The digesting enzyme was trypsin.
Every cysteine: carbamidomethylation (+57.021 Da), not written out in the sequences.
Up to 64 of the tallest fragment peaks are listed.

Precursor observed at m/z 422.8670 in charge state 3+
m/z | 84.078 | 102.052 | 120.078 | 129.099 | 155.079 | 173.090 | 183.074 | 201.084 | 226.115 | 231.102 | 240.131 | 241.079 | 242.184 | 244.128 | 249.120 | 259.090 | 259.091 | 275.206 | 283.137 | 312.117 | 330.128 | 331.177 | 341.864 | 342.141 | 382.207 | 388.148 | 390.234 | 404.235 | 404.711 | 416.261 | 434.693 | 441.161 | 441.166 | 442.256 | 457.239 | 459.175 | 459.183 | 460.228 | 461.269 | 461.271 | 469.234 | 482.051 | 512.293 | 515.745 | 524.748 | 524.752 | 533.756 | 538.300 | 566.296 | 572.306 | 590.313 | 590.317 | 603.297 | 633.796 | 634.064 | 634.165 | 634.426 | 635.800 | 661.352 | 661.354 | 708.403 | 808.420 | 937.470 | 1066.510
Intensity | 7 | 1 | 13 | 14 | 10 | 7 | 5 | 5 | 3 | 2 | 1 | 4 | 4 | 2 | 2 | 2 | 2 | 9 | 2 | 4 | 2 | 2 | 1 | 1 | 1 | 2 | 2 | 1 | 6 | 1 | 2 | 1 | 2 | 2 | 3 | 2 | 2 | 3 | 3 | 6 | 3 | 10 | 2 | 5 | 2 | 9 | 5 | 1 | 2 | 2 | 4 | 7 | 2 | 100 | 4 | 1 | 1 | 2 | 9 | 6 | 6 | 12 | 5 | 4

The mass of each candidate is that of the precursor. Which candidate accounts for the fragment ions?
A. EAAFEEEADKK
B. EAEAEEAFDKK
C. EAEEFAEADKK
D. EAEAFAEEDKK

C, EAEEFAEADKK. Series b and y, matched ions: 7 for A, 8 for B, 15 for C and 8 for D.

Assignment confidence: very high
Peak assignments: 173.090 -> a_2; 183.074 -> b_2-H2O; 201.084 -> b_2; 275.206 -> y_2; 312.117 -> b_3-H2O; 330.128 -> b_3; 331.177 -> y_6^2; 390.234 -> y_3; 404.711 -> y_7^2; 441.161 -> b_4-H2O; 459.175 -> b_4; 460.228 -> y_8-H2O^2; 461.271 -> y_4; 469.234 -> y_8^2; 524.752 -> y_9-H2O^2; 533.756 -> y_9^2; 572.306 -> y_5-H2O; 590.313 -> y_5; 633.796 -> precursor^2; 661.352 -> y_6; 808.420 -> y_7; 937.470 -> y_8; 1066.510 -> y_9